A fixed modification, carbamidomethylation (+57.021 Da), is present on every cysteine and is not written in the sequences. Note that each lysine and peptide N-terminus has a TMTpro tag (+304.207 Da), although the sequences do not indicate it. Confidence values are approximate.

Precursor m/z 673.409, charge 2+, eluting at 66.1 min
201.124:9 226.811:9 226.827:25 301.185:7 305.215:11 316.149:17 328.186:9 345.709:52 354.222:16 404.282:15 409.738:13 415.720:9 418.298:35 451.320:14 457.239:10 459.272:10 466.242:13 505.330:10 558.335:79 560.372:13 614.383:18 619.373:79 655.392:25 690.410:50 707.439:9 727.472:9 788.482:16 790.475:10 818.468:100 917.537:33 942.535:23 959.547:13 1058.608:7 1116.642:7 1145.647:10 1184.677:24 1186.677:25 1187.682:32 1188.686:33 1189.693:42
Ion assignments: y5 at 558.335 | y9 at 942.535 | b1 +V at 404.282 | b3 +GV at 560.372 | b5 +LD at 788.482 | b7 +GN at 959.547 | b8 +V at 1058.608 | tag ion at 305.215
Potential peptides:
1. VGVLDGNVIR	99%
Formula: C53[13C]7H105N15[15N]2O17
Calculated mass: 1344.8050 Da
Source protein: Adenine DNA glycosylase (mutY, Q6MHU9)
Stretches of unproven order: G2-V3, L4-D5, G6-N7, I9-R10

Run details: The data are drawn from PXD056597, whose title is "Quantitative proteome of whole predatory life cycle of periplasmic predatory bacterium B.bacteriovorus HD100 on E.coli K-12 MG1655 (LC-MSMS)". In terms of species, the sample is from Bdellovibrio bacteriovorus HD100. Sample conditions: strain: HD100 and K-12 MG1655; material: cell pellet; genotype: wild type; medium: Ca/HEPES buffer. Enzyme used for proteolysis: trypsin. Mass spectrometer: Orbitrap Fusion Lumos.